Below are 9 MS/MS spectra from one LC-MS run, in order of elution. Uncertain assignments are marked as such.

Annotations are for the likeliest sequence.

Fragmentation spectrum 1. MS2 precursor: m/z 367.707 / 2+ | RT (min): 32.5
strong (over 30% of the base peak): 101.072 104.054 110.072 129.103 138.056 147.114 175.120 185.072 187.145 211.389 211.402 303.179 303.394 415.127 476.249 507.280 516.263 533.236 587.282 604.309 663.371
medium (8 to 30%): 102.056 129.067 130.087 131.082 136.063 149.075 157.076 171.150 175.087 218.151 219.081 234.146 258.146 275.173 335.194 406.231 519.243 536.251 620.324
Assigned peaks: 147.11 y1; 234.15 y2; 335.19 y3; 406.23 y4; 507.28 y5; 663.37 y7; 129.07 b2; 129.10 y1-H2O; 130.09 y1-NH3; 101.07 a2; 258.15 internal-GVT
Match: AGVTATSK
ID confidence: confident, 99%
Theoretical neutral mass: 733.3970 Da; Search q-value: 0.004; From protein: GH07286p (Dmel\CG13850, Q9VD14); Taxon: Drosophila melanogaster; Order taken from the database: none

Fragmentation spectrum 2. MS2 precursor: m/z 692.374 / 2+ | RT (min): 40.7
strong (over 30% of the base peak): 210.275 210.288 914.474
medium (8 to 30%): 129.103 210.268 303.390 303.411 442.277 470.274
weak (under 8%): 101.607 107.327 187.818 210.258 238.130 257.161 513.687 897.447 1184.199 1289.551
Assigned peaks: 914.47 y9; 470.27 b6; 129.10 y1-H2O; 257.16 y2-H2O; 897.45 y9-NH3; 442.28 a6
Match: KGGAGVPGAQTANQK
ID confidence: possible, 60%

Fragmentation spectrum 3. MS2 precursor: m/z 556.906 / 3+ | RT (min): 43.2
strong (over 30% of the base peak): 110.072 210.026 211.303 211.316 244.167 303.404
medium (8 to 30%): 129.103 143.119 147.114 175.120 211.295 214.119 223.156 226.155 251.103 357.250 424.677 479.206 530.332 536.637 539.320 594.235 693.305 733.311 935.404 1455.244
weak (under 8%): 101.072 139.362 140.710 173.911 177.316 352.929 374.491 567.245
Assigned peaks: 175.12 y1; 479.21 y4; 594.24 y5; 693.31 y6; 935.40 y8; 424.68 b7++; 223.16 a2; 101.07 immonium Q; 110.07 immonium H
Match: HIC(+57.02)DHANQVDC(+57.02)SGR
ID confidence: probable, 90%
Theoretical neutral mass: 1667.6893 Da; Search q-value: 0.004; From protein: Tequila, isoform G (teq, Q9VSU2); Taxon: Drosophila melanogaster; Order taken from the database: H1-A6, C11-G13

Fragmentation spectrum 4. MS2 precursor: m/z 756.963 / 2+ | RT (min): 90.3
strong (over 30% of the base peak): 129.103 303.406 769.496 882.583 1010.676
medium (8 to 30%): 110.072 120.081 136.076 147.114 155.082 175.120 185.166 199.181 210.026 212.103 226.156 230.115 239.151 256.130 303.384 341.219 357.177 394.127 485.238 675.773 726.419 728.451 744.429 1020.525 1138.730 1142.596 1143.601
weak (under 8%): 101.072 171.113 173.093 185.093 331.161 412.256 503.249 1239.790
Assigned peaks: 175.12 y1; 769.50 y7; 882.58 y8; 1010.68 y9; 1138.73 y10; 1239.79 y11; 173.09 b2; 503.25 b5; 744.43 b7; 155.08 b2-H2O; 256.13 b3-H2O; 357.18 b4-H2O; 485.24 b5-H2O; 726.42 b7-H2O; 212.10 internal-TQ-H2O; 230.12 internal-TQ; 331.16 internal-TTQ; 101.07 immonium Q
Match: ATTTQKLPLVIATR
ID confidence: confident, 99%
Theoretical neutral mass: 1511.9035 Da; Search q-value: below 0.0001; From protein: Troponin C-akin-1 protein (Tina-1, Q9W0Y1); Taxon: Drosophila melanogaster; Order taken from the database: A1-T2, P8-T13

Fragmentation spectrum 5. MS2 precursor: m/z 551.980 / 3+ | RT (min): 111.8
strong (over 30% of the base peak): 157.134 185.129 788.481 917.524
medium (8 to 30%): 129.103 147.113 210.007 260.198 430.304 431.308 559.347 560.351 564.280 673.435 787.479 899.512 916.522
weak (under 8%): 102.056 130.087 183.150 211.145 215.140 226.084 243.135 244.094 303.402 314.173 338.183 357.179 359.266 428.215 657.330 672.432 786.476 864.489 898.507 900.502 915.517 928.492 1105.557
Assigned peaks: 338.18 y2; 564.28 y4; 1105.56 y9; 211.15 b2; 864.49 b8; 183.15 a2; 102.06 immonium E
Match: LPPLKADELLPEYR
ID confidence: probable, 90%
Theoretical neutral mass: 1652.9138 Da; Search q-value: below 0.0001; From protein: Small ribosomal subunit protein uS15m (bonsai, Q8WTC1); Taxon: Drosophila melanogaster; Order taken from the database: L1-P2, P3-K5, A6-E8, P11-E12, Y13-R14

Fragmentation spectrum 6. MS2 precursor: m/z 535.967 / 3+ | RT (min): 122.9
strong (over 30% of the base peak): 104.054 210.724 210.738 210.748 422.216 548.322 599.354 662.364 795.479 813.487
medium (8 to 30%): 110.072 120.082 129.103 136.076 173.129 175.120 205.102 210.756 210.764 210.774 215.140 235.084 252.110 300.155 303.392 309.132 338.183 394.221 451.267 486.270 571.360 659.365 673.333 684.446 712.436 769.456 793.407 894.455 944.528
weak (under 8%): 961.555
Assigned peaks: 175.12 y1; 338.18 y2; 451.27 y3; 548.32 y4; 662.36 y5; 793.41 y6; 894.46 y7; 215.14 b2; 486.27 b4; 599.35 b5; 712.44 b6; 813.49 b7; 944.53 b8; 795.48 b7-H2O; 571.36 a5; 684.45 a6; 104.05 immonium M; 136.08 immonium Y
Match: TLRDIITMNPLYR
ID confidence: confident, 99%
Theoretical neutral mass: 1604.8708 Da; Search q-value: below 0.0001; From protein: Lon protease homolog, mitochondrial (Lon, Q7KUT2); Taxon: Drosophila melanogaster; Order taken from the database: T1-L2, R3-D4

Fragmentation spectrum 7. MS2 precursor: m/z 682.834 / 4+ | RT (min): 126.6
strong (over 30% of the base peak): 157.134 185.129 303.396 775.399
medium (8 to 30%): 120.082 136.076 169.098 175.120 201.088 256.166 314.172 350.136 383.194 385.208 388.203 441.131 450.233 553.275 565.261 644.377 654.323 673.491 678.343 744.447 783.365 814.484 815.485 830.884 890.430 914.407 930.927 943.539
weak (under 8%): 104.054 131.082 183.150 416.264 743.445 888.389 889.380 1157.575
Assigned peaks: 175.12 y1; 553.28 y4; 654.32 y5; 783.37 y6; 914.41 y7; 131.08 a2; 104.05 immonium M; 120.08 immonium F; 136.08 immonium Y
Match: SATEFAINYVNTHGPLVMETNTYR
ID confidence: possible, 60%

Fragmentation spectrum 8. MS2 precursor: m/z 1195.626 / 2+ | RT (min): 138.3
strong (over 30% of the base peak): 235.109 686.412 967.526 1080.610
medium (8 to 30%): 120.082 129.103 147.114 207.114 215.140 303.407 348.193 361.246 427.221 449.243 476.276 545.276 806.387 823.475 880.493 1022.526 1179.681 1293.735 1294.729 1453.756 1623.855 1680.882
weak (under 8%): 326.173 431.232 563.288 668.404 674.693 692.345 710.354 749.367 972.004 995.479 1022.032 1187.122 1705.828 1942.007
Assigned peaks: 147.11 y1; 361.25 y3; 476.28 y4; 686.41 y6; 823.48 y7; 880.49 y8; 967.53 y9; 1080.61 y10; 1179.68 y11; 1293.74 y12; 1453.76 y13; 1623.86 y15; 1680.88 y16; 1942.01 y19; 1022.03 y20++; 235.11 b2; 348.19 b3; 449.24 b4; 563.29 b6; 710.35 b7; 129.10 y1-H2O; 668.40 y6-H2O; 431.23 b4-H2O; 545.28 b6-H2O; 692.35 b7-H2O; 749.37 b8-H2O; 806.39 b9-H2O; 207.11 a2; 215.14 internal-LT; 326.17 internal-PLD; 427.22 internal-PLDT; 120.08 immonium F; 1022.53 y20++ M+1; 1294.73 y12 M+1
Match: SFLTGGFGGIC(+57.02)NVLSGHPLDTIK
ID confidence: probable, 90%
Theoretical neutral mass: 2389.2100 Da; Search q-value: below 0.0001; From protein: Congested-like trachea protein (colt, Q9VQG4); Taxon: Drosophila melanogaster; Order taken from the database: S1-F2, G9-I10, P18-L19, T21-I22

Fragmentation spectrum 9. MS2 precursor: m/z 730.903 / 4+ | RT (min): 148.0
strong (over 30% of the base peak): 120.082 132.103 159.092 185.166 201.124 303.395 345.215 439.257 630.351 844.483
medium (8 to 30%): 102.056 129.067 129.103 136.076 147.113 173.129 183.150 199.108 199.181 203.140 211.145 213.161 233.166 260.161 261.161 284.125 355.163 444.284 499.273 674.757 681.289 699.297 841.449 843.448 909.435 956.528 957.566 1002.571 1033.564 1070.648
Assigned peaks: 147.11 y1; 345.22 y3; 444.28 y4; 630.35 y6; 844.48 y8; 957.57 y9; 1070.65 y10; 213.16 b2; 129.10 y1-H2O; 185.17 a2; 183.15 internal-LP-CO; 199.11 internal-PT; 211.15 internal-LP; 233.17 internal-LF-CO; 261.16 internal-LF; 284.13 internal-PEG; 355.16 internal-PAAD; 102.06 immonium E; 120.08 immonium F; 159.09 immonium W
Match: VLPAADGGTEPLPEGLFWLLLTGEVPTK
ID confidence: probable, 90%
Theoretical neutral mass: 2919.5634 Da; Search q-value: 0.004; Order taken from the database: V1-L2, P3-W18, L21-T22, G23-E24, P26-T27

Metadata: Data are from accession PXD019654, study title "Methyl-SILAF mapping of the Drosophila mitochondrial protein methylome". Sample: Drosophila melanogaster. Peptides were generated by digestion with trypsin. Which fragmentation method? HCD.